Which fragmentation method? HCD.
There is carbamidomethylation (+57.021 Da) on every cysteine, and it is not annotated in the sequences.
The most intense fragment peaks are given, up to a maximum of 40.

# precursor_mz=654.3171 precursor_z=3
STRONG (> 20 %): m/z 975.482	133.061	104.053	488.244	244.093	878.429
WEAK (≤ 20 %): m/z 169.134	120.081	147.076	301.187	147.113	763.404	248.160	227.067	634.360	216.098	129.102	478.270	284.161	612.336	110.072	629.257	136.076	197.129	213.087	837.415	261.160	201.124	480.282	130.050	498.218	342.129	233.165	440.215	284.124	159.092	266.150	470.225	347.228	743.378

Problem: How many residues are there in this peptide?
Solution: Residue count: 18.

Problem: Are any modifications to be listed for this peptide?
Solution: Negative.

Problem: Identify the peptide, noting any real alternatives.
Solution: DQPVSLTNMPDEGVMVTK
Confidence in the match: almost certain, 99%

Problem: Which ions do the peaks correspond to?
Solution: [(147.11, "y1"), (248.16, "y2"), (347.23, "y3"), (478.27, "y4"), (634.36, "y6"), (763.40, "y7"), (878.43, "y8"), (975.48, "y9"), (488.24, "y9 2+"), (244.09, "b2"), (440.22, "b4"), (129.10, "y1-H2O"), (227.07, "b2-NH3"), (837.42, "b8-H2O"), (216.10, "a2"), (169.13, "int PV-CO"), (197.13, "int PV"), (201.12, "int SL"), (213.09, "int PD"), (266.15, "int PVS-H2O"), (284.16, "int PVS"), (342.13, "int PDE"), (498.22, "int PDEGV"), (612.34, "int PVSLTN"), (629.26, "int PDEGVM"), (104.05, "immonium M")]

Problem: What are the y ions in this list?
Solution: y1, y2, y3, y4, y6, y7, y8 and y9.

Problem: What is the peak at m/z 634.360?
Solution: Assignment for m/z 634.360: y6, i.e. the last 6 residues (GVMVTK), charge 1+.

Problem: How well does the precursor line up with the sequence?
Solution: With a calculated m/z of 654.3167, the error comes to +0.7 ppm.

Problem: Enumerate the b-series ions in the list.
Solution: b2 and b4.